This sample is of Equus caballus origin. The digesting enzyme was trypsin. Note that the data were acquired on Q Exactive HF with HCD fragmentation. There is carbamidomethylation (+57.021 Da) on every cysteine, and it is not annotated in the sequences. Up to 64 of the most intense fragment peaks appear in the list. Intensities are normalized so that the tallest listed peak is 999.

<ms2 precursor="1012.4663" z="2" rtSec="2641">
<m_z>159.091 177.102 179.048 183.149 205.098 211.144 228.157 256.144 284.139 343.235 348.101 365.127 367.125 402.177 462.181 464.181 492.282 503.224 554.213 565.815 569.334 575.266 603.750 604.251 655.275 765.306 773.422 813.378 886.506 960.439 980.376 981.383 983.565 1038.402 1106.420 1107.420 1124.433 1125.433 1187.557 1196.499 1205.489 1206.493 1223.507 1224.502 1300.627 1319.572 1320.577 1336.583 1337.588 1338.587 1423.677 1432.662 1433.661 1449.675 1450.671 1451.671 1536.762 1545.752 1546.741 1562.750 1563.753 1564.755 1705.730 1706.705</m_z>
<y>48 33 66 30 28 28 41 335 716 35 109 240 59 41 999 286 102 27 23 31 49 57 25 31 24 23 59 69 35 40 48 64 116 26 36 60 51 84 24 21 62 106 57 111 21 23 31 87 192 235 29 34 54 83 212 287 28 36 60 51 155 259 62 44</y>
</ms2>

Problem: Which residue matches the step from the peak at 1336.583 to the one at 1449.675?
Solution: The observed gap, 113.092, agrees with the residue mass of leucine or isoleucine (L/I), 113.084.

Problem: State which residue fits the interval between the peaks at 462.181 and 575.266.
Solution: Peak-to-peak difference 113.085; matches leucine or isoleucine (L/I), residue mass 113.084.

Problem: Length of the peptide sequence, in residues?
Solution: Peptide length = 17 residues.

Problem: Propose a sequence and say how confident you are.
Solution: TYHTCTTDGSVLLIPWC, 99%

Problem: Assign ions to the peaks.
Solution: 462.181 = y3; 464.181 = int TCTT; 365.127 = y2; 1336.583 = b12; 1449.675 = b13; 179.048 = y1; 1205.489 = b11-H2O; 575.266 = y4; 1223.507 = b11; 1124.433 = b10; 1562.750 = b14; 159.091 = immonium W; 980.376 = b8; 402.177 = b3; 1106.420 = b10-H2O; 503.224 = b4